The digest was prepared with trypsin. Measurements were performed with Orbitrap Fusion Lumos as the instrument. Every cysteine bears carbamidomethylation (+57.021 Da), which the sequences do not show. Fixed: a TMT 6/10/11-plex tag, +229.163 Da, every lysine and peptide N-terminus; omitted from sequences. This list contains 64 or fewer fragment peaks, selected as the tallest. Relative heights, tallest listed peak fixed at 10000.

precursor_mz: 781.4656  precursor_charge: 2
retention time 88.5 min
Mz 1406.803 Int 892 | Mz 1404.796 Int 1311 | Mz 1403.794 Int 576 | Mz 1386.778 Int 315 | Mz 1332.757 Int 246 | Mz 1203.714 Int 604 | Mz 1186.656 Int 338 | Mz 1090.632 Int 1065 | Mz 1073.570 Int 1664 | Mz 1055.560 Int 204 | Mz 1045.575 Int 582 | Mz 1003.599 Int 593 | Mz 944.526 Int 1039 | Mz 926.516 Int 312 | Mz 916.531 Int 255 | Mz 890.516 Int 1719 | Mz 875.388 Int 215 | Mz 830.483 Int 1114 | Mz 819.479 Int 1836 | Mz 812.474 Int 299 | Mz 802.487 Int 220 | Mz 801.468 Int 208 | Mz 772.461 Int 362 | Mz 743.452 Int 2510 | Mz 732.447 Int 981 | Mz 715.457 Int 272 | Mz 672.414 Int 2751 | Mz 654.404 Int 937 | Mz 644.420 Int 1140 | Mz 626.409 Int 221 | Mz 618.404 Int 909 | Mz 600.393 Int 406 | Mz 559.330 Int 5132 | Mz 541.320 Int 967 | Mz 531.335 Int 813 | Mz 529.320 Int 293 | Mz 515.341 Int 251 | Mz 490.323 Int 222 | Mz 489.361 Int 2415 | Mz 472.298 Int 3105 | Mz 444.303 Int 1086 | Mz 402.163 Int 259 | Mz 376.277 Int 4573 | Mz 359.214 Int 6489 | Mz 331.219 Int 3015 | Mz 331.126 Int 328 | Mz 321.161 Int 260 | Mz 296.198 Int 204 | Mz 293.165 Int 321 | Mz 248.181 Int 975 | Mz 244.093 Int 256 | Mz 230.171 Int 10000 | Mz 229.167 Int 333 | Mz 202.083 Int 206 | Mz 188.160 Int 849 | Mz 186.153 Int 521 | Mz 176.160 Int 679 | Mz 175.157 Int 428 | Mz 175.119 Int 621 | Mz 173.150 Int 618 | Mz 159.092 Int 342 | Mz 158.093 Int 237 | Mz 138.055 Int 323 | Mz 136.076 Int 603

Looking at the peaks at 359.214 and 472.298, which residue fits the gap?
Measured gap 113.084 versus residue mass 113.084: a match to leucine or isoleucine (L/I).

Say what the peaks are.
230.171 is tag ion; 359.214 is b1; 559.330 is b3; 376.277 is y1; 472.298 is b2; 331.219 is a1; 672.414 is b4; 743.452 is b5; 489.361 is y2; 819.479 is y5; 890.516 is y6; 1073.570 is b8; 644.420 is a4; 830.483 is b6; 444.303 is a2; 1090.632 is y8; 944.526 is b7; 732.447 is y4; 541.320 is b3-H2O; 654.404 is b4-H2O; 618.404 is y3; 531.335 is a3; 1203.714 is y9; 1003.599 is y7; 1045.575 is a8; 600.393 is y3-H2O; 772.461 is precursor-H2O++; 1186.656 is b9; 331.126 is internal SNE; 926.516 is b7-H2O; 812.474 is b6-H2O; 715.457 is a5; 402.163 is internal ASNE; 244.093 is internal NE; 916.531 is a7; 802.487 is a6; 801.468 is y5-H2O; 202.083 is internal SN; 1055.560 is b8-H2O

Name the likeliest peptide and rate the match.
#1 ELSLASNELK 0.99

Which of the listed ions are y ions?
y1, y2, y3, y4, y5, y6, y7, y8 and y9.

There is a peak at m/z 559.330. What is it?
Ion: b3. m/z: 559.330. Corresponds to the first 3 residues (ELS), charge 1+.

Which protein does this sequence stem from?
Ribonuclease inhibitor (Rnh1, Q91VI7), residues 283 to 292.

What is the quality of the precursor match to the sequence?
The theoretical value, m/z 781.4637, yields a relative error of +2.4 ppm.